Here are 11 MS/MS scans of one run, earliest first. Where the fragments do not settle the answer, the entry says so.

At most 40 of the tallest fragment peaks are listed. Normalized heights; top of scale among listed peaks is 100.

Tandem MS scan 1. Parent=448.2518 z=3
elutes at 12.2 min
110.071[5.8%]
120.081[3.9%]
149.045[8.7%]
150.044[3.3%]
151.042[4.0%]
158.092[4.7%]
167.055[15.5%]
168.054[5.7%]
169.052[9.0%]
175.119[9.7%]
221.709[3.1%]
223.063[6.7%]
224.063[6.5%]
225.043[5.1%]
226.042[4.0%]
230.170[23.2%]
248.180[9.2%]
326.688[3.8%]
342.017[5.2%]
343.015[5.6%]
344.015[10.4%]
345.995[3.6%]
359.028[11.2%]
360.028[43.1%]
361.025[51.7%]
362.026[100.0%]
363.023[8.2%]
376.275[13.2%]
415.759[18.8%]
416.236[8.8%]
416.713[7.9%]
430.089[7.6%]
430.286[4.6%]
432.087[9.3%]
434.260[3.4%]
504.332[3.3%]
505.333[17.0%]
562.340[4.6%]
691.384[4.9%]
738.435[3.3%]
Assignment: K[+229.1629]FM[+15.9949]EDAK[+229.1629] (prob. 0.45)
Marked peaks:
ion	m/z
y(1)	376.275
y(3)	562.340
y(4)	691.384
b(2)	505.333
b(3)^2	326.688
y(2)-NH3	430.286
F immonium	120.081
whole tag	230.170

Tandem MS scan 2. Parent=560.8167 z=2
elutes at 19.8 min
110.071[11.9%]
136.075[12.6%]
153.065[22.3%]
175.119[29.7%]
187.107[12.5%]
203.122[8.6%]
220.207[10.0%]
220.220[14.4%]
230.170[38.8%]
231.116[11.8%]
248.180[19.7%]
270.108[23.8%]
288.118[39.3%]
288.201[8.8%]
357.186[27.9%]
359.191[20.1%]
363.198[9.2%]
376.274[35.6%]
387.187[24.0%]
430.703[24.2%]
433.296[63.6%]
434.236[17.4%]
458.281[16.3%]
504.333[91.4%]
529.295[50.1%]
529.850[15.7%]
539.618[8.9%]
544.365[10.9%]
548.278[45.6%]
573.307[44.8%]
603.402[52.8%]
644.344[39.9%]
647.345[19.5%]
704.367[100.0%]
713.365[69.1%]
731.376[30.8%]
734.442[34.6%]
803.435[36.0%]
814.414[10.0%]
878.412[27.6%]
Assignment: ATDVMVAGK[+229.1629] (prob. 0.99)
Marked peaks:
ion	m/z
y(1)	376.274
y(2)	433.296
y(3)	504.333
y(4)	603.402
y(5)	734.442
b(3)	288.118
b(4)	387.187
b(3)-H2O	270.108
a(4)	359.191
whole tag	230.170

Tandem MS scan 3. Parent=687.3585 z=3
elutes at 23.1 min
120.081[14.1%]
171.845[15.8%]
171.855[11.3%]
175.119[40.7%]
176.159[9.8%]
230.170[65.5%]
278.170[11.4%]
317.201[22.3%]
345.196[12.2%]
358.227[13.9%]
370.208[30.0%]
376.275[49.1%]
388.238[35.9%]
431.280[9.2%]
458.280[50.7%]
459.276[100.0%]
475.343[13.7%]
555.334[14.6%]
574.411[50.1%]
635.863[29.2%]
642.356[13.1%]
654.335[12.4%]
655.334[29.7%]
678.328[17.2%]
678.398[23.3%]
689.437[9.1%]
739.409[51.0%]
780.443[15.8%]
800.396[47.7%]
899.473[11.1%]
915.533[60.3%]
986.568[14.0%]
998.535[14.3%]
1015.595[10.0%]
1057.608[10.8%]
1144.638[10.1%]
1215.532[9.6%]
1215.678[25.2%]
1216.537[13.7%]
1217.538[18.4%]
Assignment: [+229.1629]-DLPPQN[+0.9840]GPNGTPPTTAPR (prob. 0.45); or [+229.1629]-DLPPQNGPN[+0.9840]GTPPTTAPR (prob. 0.35)
Marked peaks (top candidate):
ion	m/z
y(1)	175.119
y(6)	642.356
y(7)	739.409
y(7)^2	370.208
b(1)	345.196
b(2)	458.280
b(3)	555.334
b(5)	780.443
a(1)	317.201
whole tag	230.170

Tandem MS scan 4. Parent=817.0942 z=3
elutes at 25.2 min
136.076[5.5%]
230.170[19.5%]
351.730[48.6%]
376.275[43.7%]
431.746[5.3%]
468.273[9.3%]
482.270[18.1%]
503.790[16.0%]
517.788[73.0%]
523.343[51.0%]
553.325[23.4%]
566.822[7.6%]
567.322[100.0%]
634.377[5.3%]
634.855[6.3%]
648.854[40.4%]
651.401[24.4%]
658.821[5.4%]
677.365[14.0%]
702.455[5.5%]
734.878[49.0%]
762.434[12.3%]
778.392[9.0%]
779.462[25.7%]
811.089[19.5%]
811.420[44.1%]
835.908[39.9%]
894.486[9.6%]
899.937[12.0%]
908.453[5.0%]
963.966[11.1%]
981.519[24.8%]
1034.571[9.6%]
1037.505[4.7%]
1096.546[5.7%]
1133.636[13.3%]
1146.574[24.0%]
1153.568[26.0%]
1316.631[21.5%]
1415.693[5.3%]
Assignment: [+229.1629]-K[+229.1629]DC[+57.0215]TAVYGDSDQQFK[+229.1629] (prob. 0.99)
Marked peaks:
ion	m/z
y(1)	376.275
y(2)	523.343
y(3)	651.401
y(4)	779.462
y(5)	894.486
y(6)	981.519
y(7)	1096.546
y(8)	1153.568
y(9)	1316.631
y(9)^2	658.821
y(10)	1415.693
b(2)	702.455
b(2)^2	351.730
b(3)^2	431.746
b(4)^2	482.270
b(5)	1034.571
b(5)^2	517.788
b(6)	1133.636
b(6)^2	567.322
b(7)^2	648.854
b(8)^2	677.365
b(9)^2	734.878
b(10)^2	778.392
b(11)^2	835.908
b(12)^2	899.937
b(13)^2	963.966
b(14)^2	1037.505
y(3)-NH3	634.377
y(4)-NH3	762.434
p-H2O^3	811.089
p-NH3^3	811.420
Y immonium	136.076
whole tag	230.170

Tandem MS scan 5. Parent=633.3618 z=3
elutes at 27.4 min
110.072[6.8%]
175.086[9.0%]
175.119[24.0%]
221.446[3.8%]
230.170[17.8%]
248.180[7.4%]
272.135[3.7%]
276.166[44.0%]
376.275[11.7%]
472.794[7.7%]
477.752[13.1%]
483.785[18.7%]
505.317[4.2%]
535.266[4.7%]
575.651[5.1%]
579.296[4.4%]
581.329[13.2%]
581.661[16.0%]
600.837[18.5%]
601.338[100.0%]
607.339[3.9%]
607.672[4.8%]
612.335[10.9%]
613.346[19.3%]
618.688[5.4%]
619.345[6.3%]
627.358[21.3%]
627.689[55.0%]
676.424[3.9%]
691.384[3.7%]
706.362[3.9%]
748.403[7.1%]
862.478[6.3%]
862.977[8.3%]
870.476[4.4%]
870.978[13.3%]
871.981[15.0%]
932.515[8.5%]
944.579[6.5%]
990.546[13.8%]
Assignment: unknown

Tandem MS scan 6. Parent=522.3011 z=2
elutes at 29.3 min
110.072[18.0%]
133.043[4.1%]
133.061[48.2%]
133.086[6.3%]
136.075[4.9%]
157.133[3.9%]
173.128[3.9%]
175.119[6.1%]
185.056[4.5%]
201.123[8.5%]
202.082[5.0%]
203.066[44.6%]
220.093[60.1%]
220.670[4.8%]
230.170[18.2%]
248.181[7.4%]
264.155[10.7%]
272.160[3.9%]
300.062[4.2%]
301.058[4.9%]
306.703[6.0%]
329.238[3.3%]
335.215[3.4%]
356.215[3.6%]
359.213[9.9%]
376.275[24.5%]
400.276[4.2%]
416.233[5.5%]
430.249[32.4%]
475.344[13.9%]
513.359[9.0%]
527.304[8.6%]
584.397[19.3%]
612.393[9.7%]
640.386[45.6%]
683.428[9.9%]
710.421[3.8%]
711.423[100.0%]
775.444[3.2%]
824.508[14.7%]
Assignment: [+229.1629]-EAPIAISN (prob. 0.99)
Marked peaks:
ion	m/z
y(1)	133.061
y(2)	220.093
b(1)	359.213
b(2)	430.249
b(3)	527.304
b(4)	640.386
b(5)	711.423
b(6)	824.508
y(2)-H2O	202.082
y(2)-NH3	203.066
a(4)	612.393
a(5)	683.428
IS-CO internal	173.128
IS internal	201.123
AIS internal	272.160
whole tag	230.170

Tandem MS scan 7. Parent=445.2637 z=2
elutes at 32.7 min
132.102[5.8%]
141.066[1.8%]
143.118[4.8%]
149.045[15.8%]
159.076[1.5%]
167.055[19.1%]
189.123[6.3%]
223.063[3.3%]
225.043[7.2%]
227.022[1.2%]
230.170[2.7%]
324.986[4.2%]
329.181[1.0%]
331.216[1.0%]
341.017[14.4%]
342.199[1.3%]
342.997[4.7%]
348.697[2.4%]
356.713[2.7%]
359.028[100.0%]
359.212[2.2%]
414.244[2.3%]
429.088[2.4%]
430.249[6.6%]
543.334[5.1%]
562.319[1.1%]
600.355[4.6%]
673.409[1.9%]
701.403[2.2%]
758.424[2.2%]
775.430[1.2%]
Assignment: [+229.1629]-EALGTGL (prob. 0.99)
Marked peaks:
ion	m/z
y(1)	132.102
y(2)	189.123
b(1)	359.212
b(2)	430.249
b(3)	543.334
b(4)	600.355
b(5)	701.403
b(6)	758.424
y(4)-H2O	329.181
a(1)	331.216
a(5)	673.409
whole tag	230.170

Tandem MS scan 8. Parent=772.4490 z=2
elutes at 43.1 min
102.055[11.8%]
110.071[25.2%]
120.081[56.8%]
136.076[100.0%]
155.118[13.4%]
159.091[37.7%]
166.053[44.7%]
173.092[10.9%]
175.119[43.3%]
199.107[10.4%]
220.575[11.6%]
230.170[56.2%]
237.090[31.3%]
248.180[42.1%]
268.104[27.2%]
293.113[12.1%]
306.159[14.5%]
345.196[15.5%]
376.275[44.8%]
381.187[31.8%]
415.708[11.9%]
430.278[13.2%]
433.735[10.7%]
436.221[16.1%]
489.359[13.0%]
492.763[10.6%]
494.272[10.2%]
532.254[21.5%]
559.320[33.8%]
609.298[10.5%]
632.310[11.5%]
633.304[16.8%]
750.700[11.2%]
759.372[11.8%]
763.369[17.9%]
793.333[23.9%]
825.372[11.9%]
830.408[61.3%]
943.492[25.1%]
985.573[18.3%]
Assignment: [+229.1629]-SIEIVVDEGVVR (prob. 0.50)
Marked peaks:
ion	m/z
y(1)	175.119
b(2)	430.278
b(3)	559.320
b(7)	985.573
E immonium	102.055
whole tag	230.170

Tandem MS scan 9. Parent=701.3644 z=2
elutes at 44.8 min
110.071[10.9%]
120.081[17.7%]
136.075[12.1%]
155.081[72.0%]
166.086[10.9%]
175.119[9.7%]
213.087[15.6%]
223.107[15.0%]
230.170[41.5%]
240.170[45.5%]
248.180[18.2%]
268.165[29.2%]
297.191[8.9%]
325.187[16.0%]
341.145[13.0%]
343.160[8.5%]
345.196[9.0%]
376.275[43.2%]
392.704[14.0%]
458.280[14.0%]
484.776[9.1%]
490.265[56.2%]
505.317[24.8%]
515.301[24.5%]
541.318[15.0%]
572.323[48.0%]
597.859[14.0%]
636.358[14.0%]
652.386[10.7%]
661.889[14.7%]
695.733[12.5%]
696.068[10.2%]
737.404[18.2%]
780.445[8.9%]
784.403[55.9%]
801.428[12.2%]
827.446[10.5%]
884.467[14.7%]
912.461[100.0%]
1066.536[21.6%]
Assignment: [+229.1629]-DLGGPDQPGIGF (prob. 0.99)
Marked peaks:
ion	m/z
y(1)	166.086
y(2)	223.107
y(5)	490.265
b(1)	345.196
b(2)	458.280
b(3)	515.301
b(4)	572.323
b(6)	784.403
b(7)	912.461
b(9)	1066.536
a(7)	884.467
GP internal	155.081
PD internal	213.087
PGI internal	268.165
LGGP internal	325.187
PDQ internal	341.145
F immonium	120.081
whole tag	230.170

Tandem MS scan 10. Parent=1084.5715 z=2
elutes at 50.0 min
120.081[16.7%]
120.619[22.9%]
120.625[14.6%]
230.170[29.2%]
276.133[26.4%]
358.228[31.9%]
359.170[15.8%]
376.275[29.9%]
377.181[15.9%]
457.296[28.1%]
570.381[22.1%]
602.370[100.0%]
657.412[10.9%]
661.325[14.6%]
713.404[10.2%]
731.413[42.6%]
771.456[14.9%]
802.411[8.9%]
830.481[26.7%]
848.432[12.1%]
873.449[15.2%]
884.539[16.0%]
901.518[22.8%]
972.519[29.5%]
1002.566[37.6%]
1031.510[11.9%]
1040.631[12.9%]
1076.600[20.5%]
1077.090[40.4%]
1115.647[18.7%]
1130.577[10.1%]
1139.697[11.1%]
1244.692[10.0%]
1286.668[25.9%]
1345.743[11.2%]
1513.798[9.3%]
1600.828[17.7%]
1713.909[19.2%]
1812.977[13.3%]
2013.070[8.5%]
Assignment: FQTLADFTEITAVEPEK[+229.1629] (prob. 0.99)
Marked peaks:
ion	m/z
y(1)	376.275
y(3)	602.370
y(4)	731.413
y(5)	830.481
y(6)	901.518
y(7)	1002.566
y(8)	1115.647
y(9)	1244.692
y(10)	1345.743
b(2)	276.133
b(3)	377.181
y(4)-H2O	713.404
b(3)-H2O	359.170
F immonium	120.081
whole tag	230.170

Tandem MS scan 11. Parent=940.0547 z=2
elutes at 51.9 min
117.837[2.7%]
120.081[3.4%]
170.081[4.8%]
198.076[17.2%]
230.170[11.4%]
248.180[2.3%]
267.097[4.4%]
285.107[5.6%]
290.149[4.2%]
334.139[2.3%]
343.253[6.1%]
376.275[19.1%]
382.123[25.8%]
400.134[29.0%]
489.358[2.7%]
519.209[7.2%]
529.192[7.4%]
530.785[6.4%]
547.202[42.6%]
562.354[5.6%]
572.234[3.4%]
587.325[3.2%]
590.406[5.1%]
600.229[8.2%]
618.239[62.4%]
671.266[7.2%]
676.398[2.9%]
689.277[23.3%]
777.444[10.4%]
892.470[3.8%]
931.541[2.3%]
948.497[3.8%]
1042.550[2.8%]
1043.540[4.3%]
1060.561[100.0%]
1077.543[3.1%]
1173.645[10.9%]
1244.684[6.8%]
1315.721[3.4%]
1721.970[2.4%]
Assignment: [+229.1629]-LFGNTADEIVTLK[+229.1629] (prob. 0.85)
Marked peaks:
ion	m/z
y(1)	376.275
y(2)	489.358
y(3)	590.406
b(1)	343.253
b(7)	948.497
b(8)	1077.543
y(10)-NH3	1315.721
p-NH3^2	931.541
F immonium	120.081
whole tag	230.170

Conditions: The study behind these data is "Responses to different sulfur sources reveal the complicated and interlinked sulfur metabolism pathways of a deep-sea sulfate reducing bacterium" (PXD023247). Sample organism: Oceanidesulfovibrio marinus. Sample details: run type: fraction series; strain: CS1; material: cells. The digest was prepared with trypsin. The instrument in this experiment was Q Exactive Plus; ions were fragmented by HCD.